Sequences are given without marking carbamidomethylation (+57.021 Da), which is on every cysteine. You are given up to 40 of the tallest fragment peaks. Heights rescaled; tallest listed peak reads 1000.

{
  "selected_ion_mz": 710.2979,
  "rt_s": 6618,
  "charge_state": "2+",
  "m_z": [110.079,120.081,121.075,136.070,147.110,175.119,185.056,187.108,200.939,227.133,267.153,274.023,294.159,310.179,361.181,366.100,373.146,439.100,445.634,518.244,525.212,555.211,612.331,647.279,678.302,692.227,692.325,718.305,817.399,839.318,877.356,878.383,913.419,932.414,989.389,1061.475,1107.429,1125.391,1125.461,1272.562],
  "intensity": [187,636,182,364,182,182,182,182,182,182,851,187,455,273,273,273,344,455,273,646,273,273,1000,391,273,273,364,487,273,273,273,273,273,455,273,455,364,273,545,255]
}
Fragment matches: 147.11 y1; 518.24 y4; 647.28 y5; 718.31 y6; 1125.46 y9; 989.39 b8; 932.41 y8-CH4SO; 1107.43 y9-H2O; 267.15 a2; 678.30 parent-CH4SO^2; 555.21 internal FEDY; 120.08 imm. F
Peptide matches:
1. FFEDYAESHM(+15.99)K | very strong, 99%
Molecular formula: C64H86N14O21S
Monoisotopic mass: 1418.5813 Da
Bonds covered: 6 of 10
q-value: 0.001
Observed mass: 1418.581 Da
Order not fixed by the main ion series: E3-Y5, H9-M10

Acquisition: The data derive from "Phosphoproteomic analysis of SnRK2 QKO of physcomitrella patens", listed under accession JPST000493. Recorded for this sample: organism: Physcomitrella patens. Protein digestion was performed with trypsin. The instrument used was TripleTOF 5600.